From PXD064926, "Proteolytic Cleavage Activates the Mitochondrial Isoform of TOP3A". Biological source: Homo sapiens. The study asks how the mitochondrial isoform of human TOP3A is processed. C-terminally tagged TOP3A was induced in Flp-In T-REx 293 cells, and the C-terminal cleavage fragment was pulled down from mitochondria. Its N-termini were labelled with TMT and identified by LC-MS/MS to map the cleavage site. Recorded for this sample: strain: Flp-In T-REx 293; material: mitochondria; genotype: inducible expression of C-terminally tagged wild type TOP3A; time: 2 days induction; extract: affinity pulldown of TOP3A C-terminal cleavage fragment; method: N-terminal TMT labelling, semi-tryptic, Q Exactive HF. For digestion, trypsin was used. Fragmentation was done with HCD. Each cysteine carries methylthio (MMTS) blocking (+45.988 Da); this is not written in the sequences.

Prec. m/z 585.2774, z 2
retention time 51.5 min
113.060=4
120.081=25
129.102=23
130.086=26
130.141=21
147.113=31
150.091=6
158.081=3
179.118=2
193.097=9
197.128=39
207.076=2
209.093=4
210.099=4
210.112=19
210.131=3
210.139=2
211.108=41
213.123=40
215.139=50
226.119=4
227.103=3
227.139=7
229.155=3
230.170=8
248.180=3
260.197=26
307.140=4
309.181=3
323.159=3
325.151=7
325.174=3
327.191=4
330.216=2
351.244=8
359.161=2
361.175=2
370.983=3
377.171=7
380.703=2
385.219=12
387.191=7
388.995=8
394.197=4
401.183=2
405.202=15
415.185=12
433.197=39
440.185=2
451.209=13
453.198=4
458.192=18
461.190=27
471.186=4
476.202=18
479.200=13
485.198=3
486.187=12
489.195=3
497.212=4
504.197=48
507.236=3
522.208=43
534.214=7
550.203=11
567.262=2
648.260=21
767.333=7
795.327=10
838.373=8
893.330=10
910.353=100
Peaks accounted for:
147.113: y1
260.197: y2
385.219: b3
534.214: b4
648.260: b5
795.327: b6
910.353: b7
129.102: y1-H2O
130.086: y1-NH3
893.330: b7-NH3
767.333: a6
120.081: F immonium
Proposed peptide: RLDCNFDIK (98%)
Molecular formula: C49H80N14O15S2; Precursor error: +2.9 ppm; Matched intensity: 31%; Bonds covered: 6 of 8; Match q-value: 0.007; Organism: Homo sapiens